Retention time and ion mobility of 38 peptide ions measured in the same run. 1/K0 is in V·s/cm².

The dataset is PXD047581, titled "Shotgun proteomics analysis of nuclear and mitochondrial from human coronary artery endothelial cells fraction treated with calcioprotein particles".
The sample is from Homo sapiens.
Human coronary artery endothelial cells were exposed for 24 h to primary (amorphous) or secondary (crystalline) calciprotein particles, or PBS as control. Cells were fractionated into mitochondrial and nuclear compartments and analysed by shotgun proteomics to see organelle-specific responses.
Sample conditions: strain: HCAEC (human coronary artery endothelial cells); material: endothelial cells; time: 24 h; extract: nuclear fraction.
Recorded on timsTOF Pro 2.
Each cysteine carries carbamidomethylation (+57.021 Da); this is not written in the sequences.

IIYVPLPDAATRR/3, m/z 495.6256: 30.8 min, 1/K0 0.829
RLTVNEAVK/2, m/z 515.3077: 9.2 min, 1/K0 0.893
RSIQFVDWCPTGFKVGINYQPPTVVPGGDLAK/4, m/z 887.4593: 46.4 min, 1/K0 1.085
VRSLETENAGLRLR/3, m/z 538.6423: 15.2 min, 1/K0 0.860
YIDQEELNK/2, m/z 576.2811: 12.6 min, 1/K0 0.888
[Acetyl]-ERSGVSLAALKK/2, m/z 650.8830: 16.0 min, 1/K0 0.950
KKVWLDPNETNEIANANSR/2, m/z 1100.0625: 20.0 min, 1/K0 1.219
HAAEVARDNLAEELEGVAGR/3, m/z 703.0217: 28.3 min, 1/K0 0.896
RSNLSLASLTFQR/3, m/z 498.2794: 29.3 min, 1/K0 0.833
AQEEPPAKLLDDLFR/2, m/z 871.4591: 44.6 min, 1/K0 1.108
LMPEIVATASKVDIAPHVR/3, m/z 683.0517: 35.7 min, 1/K0 0.964
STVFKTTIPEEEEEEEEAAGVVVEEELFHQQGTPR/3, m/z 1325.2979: 46.8 min, 1/K0 1.392
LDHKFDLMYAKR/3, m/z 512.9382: 15.9 min, 1/K0 0.822
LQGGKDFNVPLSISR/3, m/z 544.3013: 28.2 min, 1/K0 0.769
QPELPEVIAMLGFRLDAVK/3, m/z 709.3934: 52.3 min, 1/K0 0.995
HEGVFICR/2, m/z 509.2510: 11.6 min, 1/K0 0.847
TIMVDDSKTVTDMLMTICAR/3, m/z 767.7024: 47.1 min, 1/K0 1.013
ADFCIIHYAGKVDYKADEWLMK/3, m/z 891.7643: 40.3 min, 1/K0 1.099
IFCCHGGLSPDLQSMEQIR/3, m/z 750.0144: 34.0 min, 1/K0 0.897
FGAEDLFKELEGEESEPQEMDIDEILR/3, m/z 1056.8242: 52.1 min, 1/K0 1.056
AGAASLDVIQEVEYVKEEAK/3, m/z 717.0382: 40.5 min, 1/K0 0.937
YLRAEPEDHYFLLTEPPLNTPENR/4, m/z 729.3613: 37.6 min, 1/K0 0.970
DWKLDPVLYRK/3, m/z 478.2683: 27.4 min, 1/K0 0.799
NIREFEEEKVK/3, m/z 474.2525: 10.6 min, 1/K0 0.770
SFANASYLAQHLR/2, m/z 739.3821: 25.5 min, 1/K0 1.071
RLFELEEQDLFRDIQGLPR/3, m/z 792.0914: 46.2 min, 1/K0 0.998
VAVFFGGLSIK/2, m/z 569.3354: 43.1 min, 1/K0 0.890
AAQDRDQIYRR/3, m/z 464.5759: 7.3 min, 1/K0 0.742
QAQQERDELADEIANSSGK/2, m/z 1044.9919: 17.7 min, 1/K0 1.164
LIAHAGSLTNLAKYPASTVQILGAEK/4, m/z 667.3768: 38.9 min, 1/K0 0.939
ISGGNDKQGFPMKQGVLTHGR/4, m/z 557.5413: 13.6 min, 1/K0 0.852
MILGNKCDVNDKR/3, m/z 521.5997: 9.2 min, 1/K0 0.820
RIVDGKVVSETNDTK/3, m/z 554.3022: 8.8 min, 1/K0 0.881
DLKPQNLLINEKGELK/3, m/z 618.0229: 27.5 min, 1/K0 0.910
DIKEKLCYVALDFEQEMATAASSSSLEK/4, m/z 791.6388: 50.7 min, 1/K0 0.981
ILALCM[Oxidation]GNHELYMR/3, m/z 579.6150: 27.3 min, 1/K0 0.858
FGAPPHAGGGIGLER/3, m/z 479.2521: 18.6 min, 1/K0 0.733
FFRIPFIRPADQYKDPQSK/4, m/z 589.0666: 32.4 min, 1/K0 0.892